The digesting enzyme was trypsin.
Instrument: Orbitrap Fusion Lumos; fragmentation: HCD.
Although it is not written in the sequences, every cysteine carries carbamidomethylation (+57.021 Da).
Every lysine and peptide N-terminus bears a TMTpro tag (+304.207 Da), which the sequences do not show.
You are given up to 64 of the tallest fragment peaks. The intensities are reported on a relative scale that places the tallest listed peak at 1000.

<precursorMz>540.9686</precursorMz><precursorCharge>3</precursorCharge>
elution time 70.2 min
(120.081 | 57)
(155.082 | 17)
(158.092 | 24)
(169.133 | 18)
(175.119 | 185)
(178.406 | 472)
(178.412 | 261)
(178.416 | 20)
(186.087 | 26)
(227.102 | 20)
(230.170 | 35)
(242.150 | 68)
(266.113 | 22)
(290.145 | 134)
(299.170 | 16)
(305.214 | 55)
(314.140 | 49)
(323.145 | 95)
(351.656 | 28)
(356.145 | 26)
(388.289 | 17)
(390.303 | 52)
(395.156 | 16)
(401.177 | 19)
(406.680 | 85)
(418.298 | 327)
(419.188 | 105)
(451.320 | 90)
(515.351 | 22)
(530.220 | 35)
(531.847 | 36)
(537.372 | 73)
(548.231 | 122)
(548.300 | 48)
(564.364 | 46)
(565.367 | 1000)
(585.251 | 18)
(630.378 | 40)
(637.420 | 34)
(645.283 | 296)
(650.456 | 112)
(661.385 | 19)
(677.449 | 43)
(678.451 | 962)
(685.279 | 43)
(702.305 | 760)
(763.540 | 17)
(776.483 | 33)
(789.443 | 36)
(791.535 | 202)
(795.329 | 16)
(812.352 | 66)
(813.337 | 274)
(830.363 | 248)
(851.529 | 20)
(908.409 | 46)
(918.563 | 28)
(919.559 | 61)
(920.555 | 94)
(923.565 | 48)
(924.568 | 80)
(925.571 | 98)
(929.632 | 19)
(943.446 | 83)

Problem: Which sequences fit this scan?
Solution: LFILQGPEEDR (0.99)

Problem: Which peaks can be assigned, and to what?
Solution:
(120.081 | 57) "F immonium"
(155.082 | 17) "int(GP)"
(158.092 | 24) "y1-NH3"
(169.133 | 18) "unassigned"
(175.119 | 185) "y1"
(178.406 | 472) "unassigned"
(178.412 | 261) "unassigned"
(178.416 | 20) "unassigned"
(186.087 | 26) "int(QG)"
(227.102 | 20) "int(PE)"
(230.170 | 35) "unassigned"
(242.150 | 68) "int(LQ)"
(266.113 | 22) "unassigned"
(290.145 | 134) "y2"
(299.170 | 16) "int(LQG)"
(305.214 | 55) "whole tag"
(314.140 | 49) "y5-H2O++"
(323.145 | 95) "y5++"
(351.656 | 28) "y6++"
(356.145 | 26) "int(PEE)"
(388.289 | 17) "unassigned"
(390.303 | 52) "a1"
(395.156 | 16) "unassigned"
(401.177 | 19) "y3-H2O"
(406.680 | 85) "y7-H2O++"
(418.298 | 327) "b1"
(419.188 | 105) "y3"
(451.320 | 90) "unassigned"
(515.351 | 22) "unassigned"
(530.220 | 35) "y4-H2O"
(531.847 | 36) "unassigned"
(537.372 | 73) "a2"
(548.231 | 122) "y4"
(548.300 | 48) "unassigned"
(564.364 | 46) "unassigned"
(565.367 | 1000) "b2"
(585.251 | 18) "unassigned"
(630.378 | 40) "unassigned"
(637.420 | 34) "unassigned"
(645.283 | 296) "y5"
(650.456 | 112) "a3"
(661.385 | 19) "unassigned"
(677.449 | 43) "unassigned"
(678.451 | 962) "b3"
(685.279 | 43) "y6-NH3"
(702.305 | 760) "y6"
(763.540 | 17) "a4"
(776.483 | 33) "unassigned"
(789.443 | 36) "unassigned"
(791.535 | 202) "b4"
(795.329 | 16) "unassigned"
(812.352 | 66) "y7-H2O"
(813.337 | 274) "y7-NH3"
(830.363 | 248) "y7"
(851.529 | 20) "unassigned"
(908.409 | 46) "unassigned"
(918.563 | 28) "unassigned"
(919.559 | 61) "unassigned"
(920.555 | 94) "unassigned"
(923.565 | 48) "unassigned"
(924.568 | 80) "unassigned"
(925.571 | 98) "unassigned"
(929.632 | 19) "unassigned"
(943.446 | 83) "y8"

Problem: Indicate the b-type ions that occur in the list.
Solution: b1, b2, b3 and b4.

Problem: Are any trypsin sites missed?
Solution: No site was missed.